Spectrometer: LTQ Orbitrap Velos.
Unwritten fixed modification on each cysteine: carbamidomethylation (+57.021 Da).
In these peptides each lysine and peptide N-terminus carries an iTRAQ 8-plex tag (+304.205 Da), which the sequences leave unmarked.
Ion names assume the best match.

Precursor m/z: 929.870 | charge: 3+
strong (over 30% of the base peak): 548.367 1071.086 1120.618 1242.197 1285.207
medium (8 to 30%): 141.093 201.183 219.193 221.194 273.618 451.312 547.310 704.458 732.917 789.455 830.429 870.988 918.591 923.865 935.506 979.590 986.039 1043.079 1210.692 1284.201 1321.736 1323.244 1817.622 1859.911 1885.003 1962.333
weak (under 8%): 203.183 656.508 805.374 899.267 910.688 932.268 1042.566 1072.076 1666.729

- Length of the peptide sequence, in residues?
  The peptide has 19 residues.

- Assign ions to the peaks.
  y(1) 451.312 | y(2) 548.367 | y(4) 704.458 | y(6) 918.591 | y(8) 1210.692 | y(12) 2+ 979.590 | b(4) 547.310 | b(7) 830.429 | b(10) 2+ 732.917 | b(11) 2+ 789.455 | b(12) 2+ 870.988 | b(13) 2+ 935.506 | b(14) 2+ 986.039 | b(15) 2+ 1042.566 | b(16) 2+ 1071.086 | b(17) 2+ 1120.618 | parent-H2O 3+ 923.865

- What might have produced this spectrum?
  GGGAPADTTKLYETLGVPK
Assignment confidence: 99%

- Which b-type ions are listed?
  b4, b7, b10, b11, b12, b13, b14, b15, b16 and b17.